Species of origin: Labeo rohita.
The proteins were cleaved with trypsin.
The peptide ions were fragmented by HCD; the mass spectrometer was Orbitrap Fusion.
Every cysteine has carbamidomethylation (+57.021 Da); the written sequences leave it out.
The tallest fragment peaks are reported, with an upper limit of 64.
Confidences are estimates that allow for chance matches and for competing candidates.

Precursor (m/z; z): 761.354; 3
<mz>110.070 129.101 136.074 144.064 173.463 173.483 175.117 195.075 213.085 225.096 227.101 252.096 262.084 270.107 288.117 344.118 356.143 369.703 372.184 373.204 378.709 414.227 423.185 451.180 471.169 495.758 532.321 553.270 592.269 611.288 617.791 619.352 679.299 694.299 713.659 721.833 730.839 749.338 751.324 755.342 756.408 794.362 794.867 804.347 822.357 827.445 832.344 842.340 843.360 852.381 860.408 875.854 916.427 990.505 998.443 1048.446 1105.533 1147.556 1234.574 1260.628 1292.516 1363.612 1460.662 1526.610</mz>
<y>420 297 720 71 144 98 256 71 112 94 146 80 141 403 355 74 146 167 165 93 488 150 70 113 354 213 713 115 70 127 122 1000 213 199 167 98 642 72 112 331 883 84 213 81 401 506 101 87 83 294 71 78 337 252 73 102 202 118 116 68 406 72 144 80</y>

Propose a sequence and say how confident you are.
[Acetyl]-TSGYKDGAPEEDYAHSPFIR (prob. 0.99)

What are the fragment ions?
110.070: immonium H, 136.074: immonium Y, 144.064: b1, 175.117: y1, 213.085: b2-H2O, 225.096: internal-HS, 227.101: internal-PE, 270.107: b3-H2O, 288.117: b3, 356.143: internal-PEE, 369.703: y6-H2O 2+, 372.184: internal-KDGA, 378.709: y6 2+, 414.227: y7 2+, 423.185: a4, 451.180: b4, 471.169: internal-PEED, 495.758: y8 2+, 532.321: y4, 553.270: y9 2+, 617.791: y10 2+, 619.352: y5, 694.299: b6, 713.659: y19 3+, 721.833: y12-H2O 2+, 730.839: y12 2+, 751.324: b7, 755.342: parent-H2O 3+, 756.408: y6, 794.362: a8, 794.867: y14 2+, 804.347: b8-H2O, 822.357: b8, 827.445: y7, 832.344: b15 2+, 852.381: y15 2+, 875.854: b16 2+, 916.427: y16 2+, 990.505: y8, 1048.446: b10, 1105.533: y9, 1234.574: y10, 1292.516: b12, 1363.612: y11, 1460.662: y12, 1526.610: b14